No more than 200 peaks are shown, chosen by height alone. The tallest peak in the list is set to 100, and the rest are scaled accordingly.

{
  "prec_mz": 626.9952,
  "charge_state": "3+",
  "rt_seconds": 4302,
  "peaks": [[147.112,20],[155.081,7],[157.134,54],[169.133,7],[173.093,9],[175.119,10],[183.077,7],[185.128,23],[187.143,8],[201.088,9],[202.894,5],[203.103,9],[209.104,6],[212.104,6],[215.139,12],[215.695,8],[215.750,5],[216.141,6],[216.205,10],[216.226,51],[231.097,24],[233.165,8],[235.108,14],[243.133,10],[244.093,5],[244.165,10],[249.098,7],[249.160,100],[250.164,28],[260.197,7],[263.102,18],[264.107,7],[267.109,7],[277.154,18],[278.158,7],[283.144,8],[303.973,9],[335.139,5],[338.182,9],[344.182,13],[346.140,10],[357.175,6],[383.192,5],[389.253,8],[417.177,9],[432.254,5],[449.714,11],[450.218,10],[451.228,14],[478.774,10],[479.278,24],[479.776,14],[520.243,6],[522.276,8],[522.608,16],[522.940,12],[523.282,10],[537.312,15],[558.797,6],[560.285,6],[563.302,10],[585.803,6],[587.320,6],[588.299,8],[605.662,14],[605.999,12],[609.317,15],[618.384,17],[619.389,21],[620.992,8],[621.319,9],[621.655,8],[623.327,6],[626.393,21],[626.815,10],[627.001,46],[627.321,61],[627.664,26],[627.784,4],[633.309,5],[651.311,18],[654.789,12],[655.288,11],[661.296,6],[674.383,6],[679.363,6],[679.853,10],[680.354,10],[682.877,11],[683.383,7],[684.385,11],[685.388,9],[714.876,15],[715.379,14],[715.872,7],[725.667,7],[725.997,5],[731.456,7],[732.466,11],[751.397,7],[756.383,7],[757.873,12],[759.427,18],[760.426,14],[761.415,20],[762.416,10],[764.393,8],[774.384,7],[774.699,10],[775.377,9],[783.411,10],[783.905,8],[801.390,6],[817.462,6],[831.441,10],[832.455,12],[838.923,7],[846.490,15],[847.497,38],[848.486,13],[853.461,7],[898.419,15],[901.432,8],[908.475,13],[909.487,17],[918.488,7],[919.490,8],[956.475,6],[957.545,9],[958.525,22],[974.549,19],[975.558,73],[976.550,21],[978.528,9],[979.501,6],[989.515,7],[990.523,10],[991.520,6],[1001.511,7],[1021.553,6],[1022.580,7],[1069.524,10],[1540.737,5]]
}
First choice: ALEHALTLEHIM(ox)DLTR - 90%
Mods: oxidation on M12 | Molecular formula: C81H135N23O26S | Monoisotopic mass: 1877.9669 Da | Precursor mass error: -1.7 ppm | Cleavages seen: 9 of 15 | Protein match: Cytoplasmic dynein 1 heavy chain 1 (DYNC1H1, E1BDX8) | Observed mass: 1877.964 Da | Order not shown by the fragments: A1-L2, L6-E9, M12-D13, L14-T15
Peak assignments: 157.134 (a2); 185.128 (b2); 651.311 (y5); 522.608 (y13³⁺); 714.876 (y12²⁺); 451.228 (b4); 605.662 (prec-CH4SO³⁺); 715.379 (y12²⁺ 13C); 605.999 (prec-CH4SO³⁺ 13C); 522.940 (y13³⁺ 13C); 682.877 (y12-CH4SO²⁺); 175.119 (y1); 783.411 (y13²⁺); 978.528 (b9); 764.393 (y6); 389.253 (y3); 620.992 (prec-H2O³⁺); 522.276 (b5); 838.923 (y14-H2O²⁺); 683.383 (y12-CH4SO²⁺ 13C); 679.363 (y11²⁺); 633.309 (y5-H2O)

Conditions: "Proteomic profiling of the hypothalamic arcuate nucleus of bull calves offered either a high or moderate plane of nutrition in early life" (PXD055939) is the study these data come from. The material is from Bos taurus. Conditions of this sample: material: hypothalamic arcuate nucleus. The digesting enzyme was trypsin. Instrument: Q Exactive HF; fragmentation: HCD.